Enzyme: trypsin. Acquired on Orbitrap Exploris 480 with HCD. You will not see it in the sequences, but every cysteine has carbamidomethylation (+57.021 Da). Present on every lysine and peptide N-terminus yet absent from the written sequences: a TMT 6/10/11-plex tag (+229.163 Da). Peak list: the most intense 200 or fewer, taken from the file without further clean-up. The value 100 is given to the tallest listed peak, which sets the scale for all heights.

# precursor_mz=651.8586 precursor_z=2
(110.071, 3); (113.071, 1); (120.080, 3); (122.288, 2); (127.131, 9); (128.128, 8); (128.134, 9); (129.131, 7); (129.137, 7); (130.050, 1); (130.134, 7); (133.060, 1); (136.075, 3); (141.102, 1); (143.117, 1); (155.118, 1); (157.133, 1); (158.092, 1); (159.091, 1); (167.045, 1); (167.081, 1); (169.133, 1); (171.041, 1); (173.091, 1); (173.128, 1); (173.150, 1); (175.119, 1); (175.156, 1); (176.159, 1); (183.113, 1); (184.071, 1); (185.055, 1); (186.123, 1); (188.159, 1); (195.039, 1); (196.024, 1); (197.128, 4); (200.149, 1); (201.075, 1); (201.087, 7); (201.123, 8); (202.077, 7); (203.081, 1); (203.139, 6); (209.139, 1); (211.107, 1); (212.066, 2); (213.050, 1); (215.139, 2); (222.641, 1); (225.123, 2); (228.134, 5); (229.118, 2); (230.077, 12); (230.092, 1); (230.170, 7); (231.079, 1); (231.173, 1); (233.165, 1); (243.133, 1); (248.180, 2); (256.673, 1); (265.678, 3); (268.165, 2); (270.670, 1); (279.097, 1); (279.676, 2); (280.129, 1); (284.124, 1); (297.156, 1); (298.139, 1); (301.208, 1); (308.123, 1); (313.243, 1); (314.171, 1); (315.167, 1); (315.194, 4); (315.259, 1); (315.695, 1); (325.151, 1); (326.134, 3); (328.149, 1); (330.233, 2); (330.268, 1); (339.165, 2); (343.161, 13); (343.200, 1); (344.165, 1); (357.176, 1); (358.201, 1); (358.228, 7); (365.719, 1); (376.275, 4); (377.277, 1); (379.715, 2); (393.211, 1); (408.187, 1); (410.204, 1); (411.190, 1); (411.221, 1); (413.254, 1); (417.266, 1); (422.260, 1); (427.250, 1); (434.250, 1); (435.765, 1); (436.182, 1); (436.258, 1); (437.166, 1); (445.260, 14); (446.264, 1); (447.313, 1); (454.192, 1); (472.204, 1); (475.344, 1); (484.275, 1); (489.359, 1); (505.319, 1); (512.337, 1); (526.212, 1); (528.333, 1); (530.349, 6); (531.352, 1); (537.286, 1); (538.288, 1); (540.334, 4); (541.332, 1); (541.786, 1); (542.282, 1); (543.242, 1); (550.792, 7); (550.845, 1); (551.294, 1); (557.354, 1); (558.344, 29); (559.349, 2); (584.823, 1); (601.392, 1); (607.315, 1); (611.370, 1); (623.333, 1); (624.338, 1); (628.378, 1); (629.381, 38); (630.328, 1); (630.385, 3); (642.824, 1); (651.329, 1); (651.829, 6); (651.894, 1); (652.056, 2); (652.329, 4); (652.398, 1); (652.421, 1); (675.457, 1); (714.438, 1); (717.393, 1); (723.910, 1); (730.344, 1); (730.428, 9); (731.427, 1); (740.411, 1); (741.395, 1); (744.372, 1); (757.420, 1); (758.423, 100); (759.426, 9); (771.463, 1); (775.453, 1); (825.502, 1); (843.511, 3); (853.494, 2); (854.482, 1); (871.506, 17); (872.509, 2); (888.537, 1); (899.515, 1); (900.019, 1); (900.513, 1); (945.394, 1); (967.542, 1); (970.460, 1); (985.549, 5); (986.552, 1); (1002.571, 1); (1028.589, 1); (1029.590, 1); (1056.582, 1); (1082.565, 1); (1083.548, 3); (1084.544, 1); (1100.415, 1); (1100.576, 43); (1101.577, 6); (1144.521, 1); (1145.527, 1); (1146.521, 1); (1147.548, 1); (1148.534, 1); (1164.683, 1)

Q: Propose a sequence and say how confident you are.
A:
* QSIAEINDIA [99%]

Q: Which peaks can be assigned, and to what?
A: [(203.139, "y2+"), (358.228, "b1+"), (445.260, "b2+"), (558.344, "b3+"), (629.381, "b4+"), (758.423, "b5+"), (871.506, "b6+"), (985.549, "b7+"), (1100.576, "b8+"), (427.250, "b2-H2O+"), (540.334, "b3-H2O+"), (611.370, "b4-H2O+"), (740.411, "b5-H2O+"), (741.395, "b5-NH3+"), (853.494, "b6-H2O+"), (854.482, "b6-NH3+"), (967.542, "b7-H2O+"), (1082.565, "b8-H2O+"), (1083.548, "b8-NH3+"), (330.233, "a1+"), (417.266, "a2+"), (530.349, "a3+"), (730.428, "a5+"), (843.511, "a6+"), (173.091, "AE-CO internal"), (173.128, "SI-CO internal"), (183.113, "SI-H2O internal"), (201.087, "AE internal"), (201.123, "SI internal"), (215.139, "EI-CO internal"), (225.123, "EI-H2O internal"), (228.134, "IN internal"), (229.118, "DI internal"), (230.077, "ND internal"), (243.133, "EI internal"), (314.171, "IAE internal"), (339.165, "EIN-H2O internal"), (343.161, "IND internal"), (357.176, "EIN internal"), (472.204, "EIND internal"), (230.170, "tag ion"), (127.131, "reporter ion"), (128.128, "reporter ion"), (128.134, "reporter ion"), (129.131, "reporter ion"), (129.137, "reporter ion"), (130.134, "reporter ion"), (231.079, "ND internal isotope"), (231.173, "tag ion isotope"), (344.165, "IND internal isotope"), (446.264, "b2+ isotope"), (531.352, "a3+ isotope"), (541.332, "b3-H2O+ isotope"), (559.349, "b3+ isotope"), (630.385, "b4+ isotope"), (731.427, "a5+ isotope"), (759.426, "b5+ isotope"), (872.509, "b6+ isotope"), (986.552, "b7+ isotope"), (1084.544, "b8-NH3+ isotope"), (1101.577, "b8+ isotope")]

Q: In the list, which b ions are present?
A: b1, b2, b3, b4, b5, b6, b7 and b8.